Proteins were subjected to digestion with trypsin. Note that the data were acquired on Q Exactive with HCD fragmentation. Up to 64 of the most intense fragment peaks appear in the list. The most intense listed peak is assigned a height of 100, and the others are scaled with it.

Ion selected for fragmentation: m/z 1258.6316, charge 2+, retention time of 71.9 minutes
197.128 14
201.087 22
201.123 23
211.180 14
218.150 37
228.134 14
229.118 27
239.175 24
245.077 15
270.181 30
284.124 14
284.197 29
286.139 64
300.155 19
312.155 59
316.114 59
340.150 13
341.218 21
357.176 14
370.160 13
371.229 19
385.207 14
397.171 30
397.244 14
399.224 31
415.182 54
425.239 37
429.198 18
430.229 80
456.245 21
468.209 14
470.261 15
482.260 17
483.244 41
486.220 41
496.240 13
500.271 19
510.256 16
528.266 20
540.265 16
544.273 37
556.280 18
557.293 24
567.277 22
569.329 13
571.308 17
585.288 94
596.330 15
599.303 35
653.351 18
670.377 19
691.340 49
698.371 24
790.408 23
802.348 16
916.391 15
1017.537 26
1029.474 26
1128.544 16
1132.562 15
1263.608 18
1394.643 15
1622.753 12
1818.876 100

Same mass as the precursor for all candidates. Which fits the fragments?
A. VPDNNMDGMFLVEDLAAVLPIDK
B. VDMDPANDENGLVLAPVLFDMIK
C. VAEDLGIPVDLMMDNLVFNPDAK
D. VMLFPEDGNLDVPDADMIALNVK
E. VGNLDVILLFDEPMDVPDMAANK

The answer is C. The number of matched b and y ions is 2 for A, 0 for B, 16 for C, 0 for D and 0 for E.

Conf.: strong, 90%
What each peak is: {"218.150": "y2", "430.229": "y4", "544.273": "y5", "691.340": "y6", "790.408": "y7", "1017.537": "y9", "1132.562": "y10", "1263.608": "y11", "1394.643": "y12", "1622.753": "y14", "1818.876": "y16", "300.155": "b3", "415.182": "b4", "528.266": "b5", "585.288": "b6", "698.371": "b7", "201.123": "y2-NH3", "397.171": "b4-H2O", "510.256": "b5-H2O", "567.277": "b6-H2O", "500.271": "a5", "557.293": "a6", "670.377": "a7", "197.128": "internal-PV", "201.087": "internal-AE", "228.134": "internal-NL", "229.118": "internal-DL", "245.077": "internal-ED", "284.124": "internal-PDA", "284.197": "internal-LGI", "286.139": "internal-DLG", "312.155": "internal-PVD", "316.114": "internal-AED", "399.224": "internal-DLGI", "425.239": "internal-IPVD", "429.198": "internal-AEDL", "556.280": "internal-PVDLM"}